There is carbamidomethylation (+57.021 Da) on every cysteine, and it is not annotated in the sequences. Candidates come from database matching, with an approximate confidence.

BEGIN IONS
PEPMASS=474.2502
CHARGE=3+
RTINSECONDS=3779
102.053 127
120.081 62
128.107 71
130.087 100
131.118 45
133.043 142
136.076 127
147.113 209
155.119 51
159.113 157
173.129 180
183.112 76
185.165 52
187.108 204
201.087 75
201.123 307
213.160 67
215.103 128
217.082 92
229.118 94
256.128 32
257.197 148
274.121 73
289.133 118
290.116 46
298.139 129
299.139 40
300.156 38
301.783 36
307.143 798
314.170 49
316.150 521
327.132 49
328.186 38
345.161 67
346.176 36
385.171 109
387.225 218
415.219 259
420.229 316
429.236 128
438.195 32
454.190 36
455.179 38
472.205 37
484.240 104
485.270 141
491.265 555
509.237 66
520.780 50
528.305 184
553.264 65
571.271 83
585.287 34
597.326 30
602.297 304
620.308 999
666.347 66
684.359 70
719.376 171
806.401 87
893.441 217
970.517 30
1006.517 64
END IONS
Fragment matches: 147.113 y1 +K; 307.143 y2 +C; 420.229 y3 +L; 491.265 y4 +A; 620.308 y5 +E; 719.376 y6 +V; 806.401 y7 +S; 893.441 y8 +S; 1006.517 y9 +L; 201.123 b2 +VT; 316.150 b3 +D; 415.219 b4 +V; 528.305 b5 +L; 130.087 y1-NH3; 289.133 y2-H2O; 290.116 y2-NH3; 602.297 y5-H2O; 183.112 b2-H2O; 298.139 b3-H2O; 597.326 b6-H2O; 684.359 b7-H2O; 173.129 a2; 387.225 a4; 159.113 internal-SV-CO; 185.165 internal-VL-CO; 187.108 internal-SV; 201.087 internal-EA; 213.160 internal-VL; 215.103 internal-DV; 217.082 internal-TD; 229.118 internal-VE; 274.121 internal-LC; 300.156 internal-VEA; 314.170 internal-EAL; 328.186 internal-DVL; 345.161 internal-ALC; 429.236 internal-TDVL; 133.043 C(cam) immonium
What it could be:
1. VTDVLSSVEALCK: 0.99
Formula: C60H105N15O22S
Calculated monoisotopic mass: 1419.7279 Da
Mass error: +0.6 ppm
Backbone bonds with an ion: 11 of 12
Source protein: CFEM domain-containing protein (SMACR_08019, A0A8S8ZT60)
Residues: 748-760

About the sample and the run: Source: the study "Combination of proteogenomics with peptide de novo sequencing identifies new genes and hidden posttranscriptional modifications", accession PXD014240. The sample derives from Sordaria macrospora. Recorded for this sample: strain: R19027 (wild type); genotype: wild type; genome: PRJNA391581; material: mycelium; time: 7 days; medium: BMM liquid medium; method: trypsin digestion, pH 8. Proteins were cut into peptides with trypsin.